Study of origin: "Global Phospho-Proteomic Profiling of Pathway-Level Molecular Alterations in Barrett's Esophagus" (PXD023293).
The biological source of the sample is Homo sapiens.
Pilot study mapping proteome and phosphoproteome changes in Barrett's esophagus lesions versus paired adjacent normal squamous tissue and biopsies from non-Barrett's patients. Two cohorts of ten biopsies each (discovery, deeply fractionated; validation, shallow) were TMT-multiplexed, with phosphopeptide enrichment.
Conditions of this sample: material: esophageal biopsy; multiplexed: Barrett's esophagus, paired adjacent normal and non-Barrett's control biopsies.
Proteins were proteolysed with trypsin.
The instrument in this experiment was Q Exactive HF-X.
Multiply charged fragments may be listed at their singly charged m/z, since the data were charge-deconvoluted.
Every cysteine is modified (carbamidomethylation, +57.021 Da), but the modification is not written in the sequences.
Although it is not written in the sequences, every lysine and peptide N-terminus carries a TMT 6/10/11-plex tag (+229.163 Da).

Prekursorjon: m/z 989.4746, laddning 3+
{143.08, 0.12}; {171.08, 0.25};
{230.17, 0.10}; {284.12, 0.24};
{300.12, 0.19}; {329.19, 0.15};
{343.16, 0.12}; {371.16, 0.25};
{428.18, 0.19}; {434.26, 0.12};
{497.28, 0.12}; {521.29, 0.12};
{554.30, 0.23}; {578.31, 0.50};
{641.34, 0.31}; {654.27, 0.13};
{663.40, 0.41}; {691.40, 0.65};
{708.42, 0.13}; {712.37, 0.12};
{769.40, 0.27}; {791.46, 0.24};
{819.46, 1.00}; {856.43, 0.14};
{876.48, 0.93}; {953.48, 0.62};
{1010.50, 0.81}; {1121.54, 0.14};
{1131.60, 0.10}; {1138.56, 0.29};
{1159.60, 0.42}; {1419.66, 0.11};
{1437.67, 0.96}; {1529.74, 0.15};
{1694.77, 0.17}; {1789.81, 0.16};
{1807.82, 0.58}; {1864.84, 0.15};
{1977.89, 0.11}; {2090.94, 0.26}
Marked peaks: int(GP[+15.9949]-CO) 143.08 | int(GP[+15.9949]) 171.08 | cleaved tag 230.17 | int(GP[+15.9949]P[+15.9949]) 284.12 | int(P[+15.9949]GE) 300.12 | y3 329.19 | int(P[+15.9949]P[+15.9949]GS) 371.16 | int(P[+15.9949]GEQ) 428.18 | b2 434.26 | y5 497.28 | b3 521.29 | y6 554.30 | b4 578.31 | y7 641.34 | a5 663.40 | b5 691.40 | y8 712.37 | y9 769.40 | a6 791.46 | b6 819.46 | y10 856.43 | b7 876.48 | y11 953.48 | y12 1010.50 | y13-NH3 1121.54 | a10 1131.60 | y13 1138.56 | b10 1159.60 | y16-H2O 1419.66 | y16 1437.67 | b14 1529.74 | y19 1694.77 | y20-H2O 1789.81 | y20 1807.82 | y21 1864.84 | y22 1977.89 | y23 2090.94
Match: GFSGLQGP[+15.9949]P[+15.9949]GP[+15.9949]P[+15.9949]GSP[+15.9949]GEQGPSGASGPAGPR
Probability correct: 75%